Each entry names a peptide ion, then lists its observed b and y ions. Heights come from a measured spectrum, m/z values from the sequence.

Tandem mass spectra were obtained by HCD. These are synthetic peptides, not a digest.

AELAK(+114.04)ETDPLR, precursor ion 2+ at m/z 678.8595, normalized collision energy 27
175.119	11 [y1]
201.087	49 [b2]
288.203	1 [y2]
314.171	43 [b3]
385.208	14 [b4]
385.256	100 [y3]
486.759	27 [y7^2]
500.283	21 [y4]
522.278	42 [y8^2]
578.820	83 [y9^2]
601.330	41 [y5]
627.346	26 [b5]
643.341	9 [y10^2]
730.373	89 [y6]
756.389	11 [b6]
857.436	8 [b7]
972.511	89 [y7]
1043.548	64 [y8]
1156.632	23 [y9]
1182.600	5 [b10]

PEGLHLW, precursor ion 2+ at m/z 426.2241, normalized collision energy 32
205.097	53 [y1]
227.103	23 [b2]
267.637	37 [b5^2]
284.124	22 [b3]
318.181	28 [y2]
397.208	32 [b4]
455.240	23 [y3]
534.267	100 [b5]
625.346	13 [y5]
647.351	9 [b6]
754.388	22 [y6]

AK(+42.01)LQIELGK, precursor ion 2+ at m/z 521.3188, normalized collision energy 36
147.113	7 [y1]
204.134	26 [y2]
242.150	100 [b2]
317.218	33 [y3]
355.234	21 [b3]
446.261	22 [y4]
483.293	2 [b4]
485.800	4 [y8^2]
559.345	20 [y5]
596.377	1 [b5]
687.404	17 [y6]
800.488	41 [y7]
970.593	1 [y8]

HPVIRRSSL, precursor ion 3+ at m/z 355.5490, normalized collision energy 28
110.071	53 [H immonium]
235.119	2 [b2]
415.764	3 [y7^2]
464.290	100 [y8^2]

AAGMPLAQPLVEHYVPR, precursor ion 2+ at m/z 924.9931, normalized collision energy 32
143.081	4 [b2]
175.119	6 [y1]
200.103	38 [b3]
272.172	16 [y2]
331.143	5 [b4]
371.240	5 [y3]
428.196	2 [b5]
534.303	6 [y4]
541.280	5 [b6]
555.309	8 [y9^2]
612.317	5 [b7]
654.857	4 [y11^2]
671.362	15 [y5]
711.399	1 [y12^2]
740.376	5 [b8]
759.925	20 [y13^2]
800.405	10 [y6]
899.473	6 [y7]
1012.557	4 [y8]
1109.610	100 [y9]
1237.669	19 [y10]
1308.706	18 [y11]
1421.790	5 [y12]
1518.843	30 [y13]

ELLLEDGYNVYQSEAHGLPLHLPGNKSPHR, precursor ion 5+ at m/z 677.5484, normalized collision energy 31
137.082	8 [y3^3]
175.119	17 [y1]
205.119	1 [y3^2]
243.134	39 [b2]
356.218	17 [b3]
398.215	3 [y7^2]
409.231	11 [y3]
446.741	49 [y8^2]
469.302	3 [b4]
496.263	9 [y4]
503.283	13 [y9^2]
553.978	3 [y15^3]
571.812	7 [y10^2]
598.345	4 [b5]
649.682	11 [y18^3]
676.881	16 [y12^2]
692.368	8 [y19^3]
713.372	1 [b6]
733.423	4 [y13^2]
738.401	4 [y6]
746.722	34 [y20^3]
761.934	11 [y14^2]
770.393	5 [b7]
779.745	8 [y21^3]
795.422	7 [y7]
817.760	11 [y22^3]
830.463	9 [y15^2]
865.982	7 [y16^2]
891.121	3 [y24^3]
892.475	100 [y8]
929.463	1 [y25^3]
930.503	7 [y17^2]
933.456	5 [b8]
972.478	4 [y26^3]
974.019	13 [y18^2]
1005.559	11 [y9]
1038.048	8 [y19^2]
1047.499	3 [b9]
1119.580	11 [y20^2]
1142.618	3 [y10]
1352.755	5 [y12]

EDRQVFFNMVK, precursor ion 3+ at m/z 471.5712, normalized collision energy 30
147.113	18 [y1]
246.181	20 [y2]
265.122	4 [b4^2]
314.656	1 [b5^2]
319.670	2 [y5^2]
377.222	16 [y3]
393.204	3 [y6^2]
401.178	13 [b3]
491.265	39 [y4]
529.237	47 [b4]
584.818	5 [y9^2]
628.305	54 [b5]
638.333	100 [y5]
642.332	7 [y10^2]
775.373	14 [b6]
785.401	52 [y6]
1036.485	2 [b8]

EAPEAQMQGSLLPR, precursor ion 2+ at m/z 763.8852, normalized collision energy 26
175.119	1 [y1]
201.087	2 [b2]
272.172	22 [y2]
298.140	8 [b3]
385.256	9 [y3]
427.182	2 [b4]
498.219	3 [b5]
498.340	3 [y4]
585.372	3 [y5]
626.278	3 [b6]
642.393	13 [y6]
663.845	100 [y12^2]
699.364	4 [y13^2]
757.319	2 [b7]
770.452	14 [y7]
885.377	1 [b8]
901.492	21 [y8]
1029.551	14 [y9]
1100.588	13 [y10]
1229.631	2 [y11]
1255.599	2 [b12]
1326.683	4 [y12]

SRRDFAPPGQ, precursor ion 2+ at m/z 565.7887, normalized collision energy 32
147.076	28 [y1]
204.098	3 [y2]
301.151	18 [y3]
331.672	3 [b5^2]
367.191	6 [b6^2]
398.203	100 [y4]
400.242	3 [b3]
415.717	24 [b7^2]
464.243	8 [b8^2]
469.241	5 [y5]
492.754	15 [b9^2]
616.309	15 [y6]
662.337	4 [b5]
733.374	17 [b6]
887.437	4 [y8]
984.501	4 [b9]

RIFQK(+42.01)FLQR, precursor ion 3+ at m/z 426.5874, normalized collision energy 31
175.119	21 [y1]
208.634	2 [y3^2]
270.192	10 [b2]
282.169	1 [y4^2]
303.178	28 [y2]
358.216	10 [b5^2]
367.221	1 [y5^2]
416.262	66 [y3]
417.261	24 [b3]
545.319	53 [b4]
563.330	100 [y4]
715.425	21 [b5]
733.436	19 [y5]
861.494	1 [y6]
862.493	5 [b6]

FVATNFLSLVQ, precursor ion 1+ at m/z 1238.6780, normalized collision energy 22
446.261	3 [y4]
533.272	4 [b5]
559.345	5 [y5]
680.340	16 [b6]
706.413	8 [y6]
793.424	35 [b7]
820.456	5 [y7]
880.456	23 [b8]
921.504	5 [y8]
992.541	7 [y9]
993.540	72 [b9]
1092.609	100 [b10]

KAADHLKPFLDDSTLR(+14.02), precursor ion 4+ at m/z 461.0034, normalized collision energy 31
189.135	45 [y1]
245.653	2 [y4^2]
262.135	8 [b5^2]
271.176	2 [b3]
302.219	66 [y2]
318.677	2 [b6^2]
382.724	2 [b7^2]
386.203	9 [b4]
403.266	92 [y3]
412.896	7 [b11^3]
431.251	2 [b8^2]
440.250	2 [y11^3]
451.238	4 [b12^3]
480.249	3 [b13^3]
490.298	100 [y4]
504.785	22 [b9^2]
523.262	17 [b5]
539.282	7 [y9^2]
547.958	4 [y14^3]
561.327	9 [b10^2]
571.637	3 [y15^3]
603.330	3 [y10^2]
605.325	86 [y5]
618.840	11 [b11^2]
636.346	22 [b6]
676.354	11 [b12^2]
720.352	80 [y6]
764.441	12 [b7]
833.436	8 [y7]
1077.557	7 [y9]